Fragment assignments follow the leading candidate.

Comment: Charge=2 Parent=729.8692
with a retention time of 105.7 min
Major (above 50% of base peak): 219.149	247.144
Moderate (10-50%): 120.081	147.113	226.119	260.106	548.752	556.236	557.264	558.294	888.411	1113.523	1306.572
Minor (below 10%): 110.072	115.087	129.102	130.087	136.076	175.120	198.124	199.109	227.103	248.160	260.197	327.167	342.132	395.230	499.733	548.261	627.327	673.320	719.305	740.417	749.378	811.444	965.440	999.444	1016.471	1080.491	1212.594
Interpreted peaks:
y1 +K: 147.113
y2 +T: 248.160
y3 +F: 395.230
y4 +Y: 558.294
y5 +D: 673.320
y7 +TN: 888.411
y8 +Q: 1016.471
y9 +P: 1113.523
y9++: 557.264
y10 +V: 1212.594
b2 +VF: 247.144
y1-H2O: 129.102
y1-NH3: 130.087
y8-NH3: 999.444
y8-H2O++: 499.733
y9-H2O++: 548.261
y9-NH3++: 548.752
a2: 219.149
int(PQ-CO): 198.124
int(PQ): 226.119
int(PQT): 327.167
int(PQTND): 556.236
int(PQTNDY): 719.305
immonium F: 120.081
immonium Y: 136.076
ID: VFVPQTNDYFTK
Confidence in the match: very high
PTMs: none; Chemical formula: C69H99N15O20; Monoisotopic mass: 1457.7191 Da; Mass error: +3.3 ppm; Matched intensity: 82%; Backbone bonds with an ion: 9 of 11; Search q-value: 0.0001; Organism: Caenorhabditis elegans
Probably mixed in: HTALFGIAAPEDSESSTEVAR, 3+, precursor 730.02. Ions: y1 175.120, b6 627.327, y7 749.378, b8 811.444, y12 1306.572

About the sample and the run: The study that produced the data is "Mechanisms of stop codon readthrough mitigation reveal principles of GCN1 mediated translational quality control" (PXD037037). The study covers Caenorhabditis elegans and Homo sapiens. Proteolysis: trypsin. Acquisition: HCD on Q Exactive HF.